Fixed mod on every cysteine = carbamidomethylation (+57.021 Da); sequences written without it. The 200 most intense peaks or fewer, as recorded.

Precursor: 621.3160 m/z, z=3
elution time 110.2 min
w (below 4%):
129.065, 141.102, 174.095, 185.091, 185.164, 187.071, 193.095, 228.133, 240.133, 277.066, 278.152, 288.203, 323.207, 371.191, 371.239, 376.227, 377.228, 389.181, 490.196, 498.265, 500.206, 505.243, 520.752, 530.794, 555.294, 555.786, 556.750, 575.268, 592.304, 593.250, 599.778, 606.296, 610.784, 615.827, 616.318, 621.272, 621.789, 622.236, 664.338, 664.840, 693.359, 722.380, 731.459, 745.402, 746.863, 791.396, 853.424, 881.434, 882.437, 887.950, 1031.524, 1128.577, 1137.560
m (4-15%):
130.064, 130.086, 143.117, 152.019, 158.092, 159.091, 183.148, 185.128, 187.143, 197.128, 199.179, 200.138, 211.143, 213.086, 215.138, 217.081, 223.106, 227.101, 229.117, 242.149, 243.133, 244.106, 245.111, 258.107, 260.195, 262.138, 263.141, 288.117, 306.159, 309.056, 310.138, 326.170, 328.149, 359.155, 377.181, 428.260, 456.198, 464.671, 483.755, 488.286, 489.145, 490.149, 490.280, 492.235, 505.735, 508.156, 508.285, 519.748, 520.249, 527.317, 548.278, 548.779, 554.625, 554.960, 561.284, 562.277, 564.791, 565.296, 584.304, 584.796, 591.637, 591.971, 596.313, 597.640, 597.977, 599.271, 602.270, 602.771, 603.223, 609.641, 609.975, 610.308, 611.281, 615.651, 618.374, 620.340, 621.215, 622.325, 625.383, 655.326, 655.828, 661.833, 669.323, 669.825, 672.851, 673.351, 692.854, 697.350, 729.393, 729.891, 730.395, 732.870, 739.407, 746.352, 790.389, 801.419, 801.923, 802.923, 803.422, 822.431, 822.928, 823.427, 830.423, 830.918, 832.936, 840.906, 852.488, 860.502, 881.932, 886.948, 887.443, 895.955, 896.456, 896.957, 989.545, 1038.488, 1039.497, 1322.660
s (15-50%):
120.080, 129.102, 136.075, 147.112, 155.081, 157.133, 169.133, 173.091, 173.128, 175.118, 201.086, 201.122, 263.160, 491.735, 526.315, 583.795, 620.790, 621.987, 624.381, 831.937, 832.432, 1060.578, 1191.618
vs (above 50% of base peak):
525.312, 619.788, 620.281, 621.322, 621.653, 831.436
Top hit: AEGFINLQVIDVPGPVR with a calcium ion in place of two protons (+37.947 Da) (unlocalised)
Confidence: very likely
Protein: Titin (Ttn, A2ASS6); Protein positions: 14867-14883; Protein's organism: Mus musculus
Annotation: 175.118 (y1), 371.239 (y3), 428.260 (y4), 525.312 (y5), 263.160 (y5++), 624.381 (y6), 389.181 (y7++), 615.827 (y11++), 672.851 (y12++), 729.393 (y13++), 831.436 (y15++), 554.625 (y15+++), 895.955 (y16++), 597.640 (y16+++), 201.086 (b2), 258.107 (b3), 158.092 (y1-NH3), 508.285 (y5-NH3), 664.338 (y12-NH3++), 822.431 (y15-H2O++), 822.928 (y15-NH3++), 886.948 (y16-H2O++), 173.091 (a2), 621.322 (parent+++), 488.286 (int. FINL), 120.080 (Imm-F), 174.095 (a2 M+1), 526.315 (y5 M+1), 527.317 (y5 M+2), 554.960 (y15+++ M+1), 555.294 (y15+++ M+2), 597.977 (y16+++ M+1), 621.653 (parent+++ M+1), 621.987 (parent+++ M+2), 622.325 (parent+++ M+3), 625.383 (y6 M+1), 664.840 (y12-NH3++ M+1), 673.351 (y12++ M+1), 729.891 (y13++ M+1), 730.395 (y13++ M+2), 823.427 (y15-NH3++ M+1), 831.937 (y15++ M+1), 832.432 (y15++ M+2), 832.936 (y15++ M+3), 887.443 (y16-H2O++ M+1), 887.950 (y16-H2O++ M+2), 896.456 (y16++ M+1), 896.957 (y16++ M+2)

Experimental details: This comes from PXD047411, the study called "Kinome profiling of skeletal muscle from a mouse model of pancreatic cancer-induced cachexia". The sample analysed here came from Mus musculus. Experimental condition: strain: C57BL/6J; material: quadriceps muscle; extract: multiplexed kinase inhibitor bead enrichment. Proteolytic enzyme: trypsin. MS/MS on Q Exactive HF, fragmentation by HCD.